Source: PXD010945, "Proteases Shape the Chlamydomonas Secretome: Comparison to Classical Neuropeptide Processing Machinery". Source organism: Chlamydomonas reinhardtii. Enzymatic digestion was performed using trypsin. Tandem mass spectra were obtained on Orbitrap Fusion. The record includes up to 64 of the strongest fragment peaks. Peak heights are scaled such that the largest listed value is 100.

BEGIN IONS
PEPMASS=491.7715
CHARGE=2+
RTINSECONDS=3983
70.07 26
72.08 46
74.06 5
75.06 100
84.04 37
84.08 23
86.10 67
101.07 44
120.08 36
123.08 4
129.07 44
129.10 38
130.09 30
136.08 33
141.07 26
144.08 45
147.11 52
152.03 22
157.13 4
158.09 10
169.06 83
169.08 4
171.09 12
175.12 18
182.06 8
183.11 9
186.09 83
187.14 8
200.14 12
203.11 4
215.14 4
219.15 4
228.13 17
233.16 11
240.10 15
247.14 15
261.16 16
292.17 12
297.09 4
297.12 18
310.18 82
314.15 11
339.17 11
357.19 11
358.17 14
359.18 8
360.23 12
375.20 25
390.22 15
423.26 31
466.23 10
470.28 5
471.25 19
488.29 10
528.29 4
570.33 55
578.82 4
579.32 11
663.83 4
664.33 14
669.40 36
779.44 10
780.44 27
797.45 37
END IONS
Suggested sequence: GQQVFLYK [99%]
PTMs: none
Chemical formula: C47H71N11O12
Share of listed intensity explained: 65%
Cleavages seen: 6 of 7
Organism: Chlamydomonas reinhardtii
Neutral mass: 981.528 Da
Residues whose order the peaks leave open: G1-Q2
What each peak is:
| m/z | ion |
|---|---|
| 147.11 | y1 |
| 310.18 | y2 |
| 423.26 | y3 |
| 570.33 | y4 |
| 669.40 | y5 |
| 797.45 | y6 |
| 186.09 | b2 |
| 314.15 | b3 |
| 129.10 | y1-H2O |
| 130.09 | y1-NH3 |
| 292.17 | y2-H2O |
| 169.06 | b2-NH3 |
| 297.12 | b3-NH3 |
| 158.09 | a2 |
| 200.14 | int(QV-CO) |
| 219.15 | int(VF-CO) |
| 228.13 | int(QV) |
| 233.16 | int(FL-CO) |
| 247.14 | int(VF) |
| 261.16 | int(FL) |
| 360.23 | int(VFL) |
| 375.20 | int(QVF) |
| 488.29 | int(QVFL) |
| 72.08 | imm(V) |
| 84.04 | imm(Q-NH3) |
| 84.08 | imm(K-NH3) |
| 86.10 | imm(L/I) |
| 101.07 | imm(Q) |
| 120.08 | imm(F) |
| 136.08 | imm(Y) |